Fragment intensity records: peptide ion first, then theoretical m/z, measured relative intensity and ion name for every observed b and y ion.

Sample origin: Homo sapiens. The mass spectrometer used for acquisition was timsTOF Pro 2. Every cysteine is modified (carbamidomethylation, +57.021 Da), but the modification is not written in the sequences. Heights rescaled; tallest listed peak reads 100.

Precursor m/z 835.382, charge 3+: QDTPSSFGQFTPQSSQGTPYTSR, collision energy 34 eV
    312.161;8% (y5^2)
    345.140;52% (b3)
    363.199;42% (y3)
    442.193;40% (b4)
    498.741;44% (y9^2)
    529.225;34% (b5)
    542.257;60% (y10^2)
    616.257;51% (b6)
    623.315;93% (y5)
    654.813;100% (y12^2)
    705.336;37% (y13^2)
    724.362;18% (y6)
    763.326;46% (b7)
    778.871;44% (y14^2)
    781.384;84% (y7)
    820.347;24% (b8)
    842.900;35% (y15^2)
    871.411;40% (y16^2)
    909.442;39% (y8)
    944.945;38% (y17^2)
    948.406;41% (b9)
    988.461;41% (y18^2)
    996.474;32% (y9)
    1031.977;25% (y19^2)
    1080.503;40% (y20^2)
    1083.506;20% (y10)
    1095.474;36% (b10)
    1131.027;46% (y21^2)
    1196.522;41% (b11)
    1211.565;45% (y11)
    1293.575;11% (b12)
    1308.618;37% (y12)

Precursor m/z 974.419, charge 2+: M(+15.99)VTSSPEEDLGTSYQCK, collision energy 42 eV
    307.143;100% (y2)
    348.159;36% (b3)
    522.223;44% (b5)
    685.297;29% (y5)
    786.345;13% (y6)
    843.367;61% (y7)
    877.361;35% (b8)
    956.451;40% (y8)
    1200.520;40% (y10)
    1426.615;80% (y12)
    1513.636;48% (b14)
    1600.680;40% (y14)

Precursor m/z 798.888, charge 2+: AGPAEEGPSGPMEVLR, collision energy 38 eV
    226.119;64% (b3)
    297.156;55% (b4)
    387.271;43% (y3)
    426.198;75% (b5)
    555.241;45% (b6)
    612.262;72% (b7)
    709.315;33% (b8)
    744.407;68% (y6)
    796.347;36% (b9)
    801.429;63% (y7)
    888.461;44% (y8)
    985.514;100% (y9)
    1042.535;92% (y10)
    1171.578;36% (y11)
    1300.620;45% (y12)
    1309.573;40% (b14)

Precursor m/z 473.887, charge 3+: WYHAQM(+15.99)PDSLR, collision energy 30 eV
    375.235;64% (y3)
    417.174;100% (b6^2)
    487.209;35% (b3)
    490.262;47% (y4)
    535.756;51% (y9^2)
    558.246;32% (b4)
    587.315;84% (y5)
    686.305;31% (b5)
    734.350;20% (y6)
    862.409;38% (y7)
    933.446;40% (y8)

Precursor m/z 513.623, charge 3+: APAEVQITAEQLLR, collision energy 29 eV
    401.287;50% (y3)
    468.245;47% (b5)
    529.346;100% (y4)
    596.304;87% (b6)
    658.388;51% (y5)
    729.425;24% (y6)
    830.473;46% (y7)
    881.473;40% (b9)